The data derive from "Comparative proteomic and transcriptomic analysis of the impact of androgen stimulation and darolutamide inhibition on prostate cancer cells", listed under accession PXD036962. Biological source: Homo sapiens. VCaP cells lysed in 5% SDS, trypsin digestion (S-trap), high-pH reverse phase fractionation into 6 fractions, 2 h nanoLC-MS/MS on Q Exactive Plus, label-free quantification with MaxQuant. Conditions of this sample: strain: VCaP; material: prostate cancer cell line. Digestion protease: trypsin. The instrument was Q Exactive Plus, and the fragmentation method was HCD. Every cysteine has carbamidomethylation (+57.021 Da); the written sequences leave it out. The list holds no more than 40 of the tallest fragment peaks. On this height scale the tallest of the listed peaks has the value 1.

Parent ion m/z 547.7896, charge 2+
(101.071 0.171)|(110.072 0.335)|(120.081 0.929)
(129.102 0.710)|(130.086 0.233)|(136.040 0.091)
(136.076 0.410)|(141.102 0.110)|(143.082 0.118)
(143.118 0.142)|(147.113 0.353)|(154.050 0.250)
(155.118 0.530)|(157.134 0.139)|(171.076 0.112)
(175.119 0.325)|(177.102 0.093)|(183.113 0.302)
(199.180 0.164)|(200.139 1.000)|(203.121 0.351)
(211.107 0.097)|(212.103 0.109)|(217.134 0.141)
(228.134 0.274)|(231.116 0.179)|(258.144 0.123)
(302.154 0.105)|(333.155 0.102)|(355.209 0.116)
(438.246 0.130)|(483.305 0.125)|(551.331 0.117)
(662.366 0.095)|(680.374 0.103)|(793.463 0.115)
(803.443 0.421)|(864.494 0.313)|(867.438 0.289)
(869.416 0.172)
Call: NLGFQM[+15.9949]LQK
How sure: very likely
Alternatives: none in contention
Mods: oxidation on M6 | Formula: C48H79N13O14S | Explained intensity: 47% | Cleavages seen: 2 of 8 | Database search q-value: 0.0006 | Precursor neutral mass: 1093.565 Da
Assigned peaks:
101.071: immonium Q
120.081: immonium F
129.102: y1-H2O
130.086: y1-NH3
147.113: y1
200.139: a2
211.107: b2-NH3
228.134: b2
258.144: y2-NH3
333.155: internal GFQ
803.443: y7-CH4SO
867.438: y7